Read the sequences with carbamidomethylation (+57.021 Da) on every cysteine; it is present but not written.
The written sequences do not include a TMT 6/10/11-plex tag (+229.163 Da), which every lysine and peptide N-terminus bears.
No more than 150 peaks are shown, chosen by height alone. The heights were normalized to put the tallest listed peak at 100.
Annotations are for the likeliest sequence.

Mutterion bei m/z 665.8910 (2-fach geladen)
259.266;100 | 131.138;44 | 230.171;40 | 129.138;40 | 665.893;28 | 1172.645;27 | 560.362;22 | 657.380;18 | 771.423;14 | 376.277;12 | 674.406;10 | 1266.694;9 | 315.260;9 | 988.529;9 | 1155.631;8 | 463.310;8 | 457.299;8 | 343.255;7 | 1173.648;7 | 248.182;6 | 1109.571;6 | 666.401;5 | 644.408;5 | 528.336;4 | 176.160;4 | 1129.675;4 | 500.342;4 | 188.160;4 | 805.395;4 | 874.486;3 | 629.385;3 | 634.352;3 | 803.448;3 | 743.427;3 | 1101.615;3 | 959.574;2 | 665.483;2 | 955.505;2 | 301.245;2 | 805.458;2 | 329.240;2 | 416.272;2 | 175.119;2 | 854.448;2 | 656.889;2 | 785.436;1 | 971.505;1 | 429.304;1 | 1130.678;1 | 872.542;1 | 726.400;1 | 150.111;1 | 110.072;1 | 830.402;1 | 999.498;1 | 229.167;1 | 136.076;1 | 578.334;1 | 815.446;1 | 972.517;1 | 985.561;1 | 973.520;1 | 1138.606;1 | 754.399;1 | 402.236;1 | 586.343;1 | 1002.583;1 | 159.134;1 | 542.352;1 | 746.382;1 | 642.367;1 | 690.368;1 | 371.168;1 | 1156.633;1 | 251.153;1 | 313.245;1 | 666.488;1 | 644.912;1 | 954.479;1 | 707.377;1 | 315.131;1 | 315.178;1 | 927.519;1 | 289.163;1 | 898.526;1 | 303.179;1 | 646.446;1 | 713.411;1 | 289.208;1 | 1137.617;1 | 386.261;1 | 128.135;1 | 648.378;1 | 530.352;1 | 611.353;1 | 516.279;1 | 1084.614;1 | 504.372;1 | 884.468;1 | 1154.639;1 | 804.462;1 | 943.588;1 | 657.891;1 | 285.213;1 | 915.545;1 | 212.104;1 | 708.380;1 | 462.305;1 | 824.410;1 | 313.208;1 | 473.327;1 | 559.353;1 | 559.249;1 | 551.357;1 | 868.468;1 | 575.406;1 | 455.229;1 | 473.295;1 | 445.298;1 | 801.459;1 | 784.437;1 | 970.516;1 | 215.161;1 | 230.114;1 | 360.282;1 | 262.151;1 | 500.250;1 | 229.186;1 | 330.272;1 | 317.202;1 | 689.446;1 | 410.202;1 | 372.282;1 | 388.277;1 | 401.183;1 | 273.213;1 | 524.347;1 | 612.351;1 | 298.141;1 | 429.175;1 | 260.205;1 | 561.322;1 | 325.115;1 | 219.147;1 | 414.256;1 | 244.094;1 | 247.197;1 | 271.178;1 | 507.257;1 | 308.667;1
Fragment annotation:
376.277 y1+
463.310 y2+
560.362 y3+
674.406 y4+
803.448 y5+
874.486 y6+
988.529 y7+
343.255 b1+
457.299 b2+
528.336 b3+
657.380 b4+
771.423 b5+
868.468 b6+
955.505 b7+
445.298 y2-H2O+
542.352 y3-H2O+
785.436 y5-H2O+
970.516 y7-H2O+
971.505 y7-NH3+
754.399 b5-NH3+
315.260 a1+
429.304 a2+
500.342 a3+
629.385 a4+
743.427 a5+
927.519 a7+
656.889 prec-H2O++
665.893 prec++
315.131 NAE internal
429.175 NAEN internal
230.171 cleaved tag
128.135 reporter
129.138 reporter
131.138 reporter
666.401 prec++ isotope
972.517 y7-NH3+ isotope
973.520 y7-NH3+ 2nd isotope
Rank 1: INAENPSK
Probability correct: 99%
Elemental formula: C52[13C]8H101N13[15N]2O18; Calculated mass: 1329.7658 Da; Precursor error: +1.2 ppm; Cleavages seen: 7 of 7; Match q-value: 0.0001; Protein's organism: Bacillus subtilis; Stretches of unproven order: none

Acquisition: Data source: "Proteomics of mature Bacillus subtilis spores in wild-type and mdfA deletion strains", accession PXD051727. Organism(s): Bacillus subtilis PY79. For digestion, trypsin was used. Note that the instrument was Orbitrap Fusion.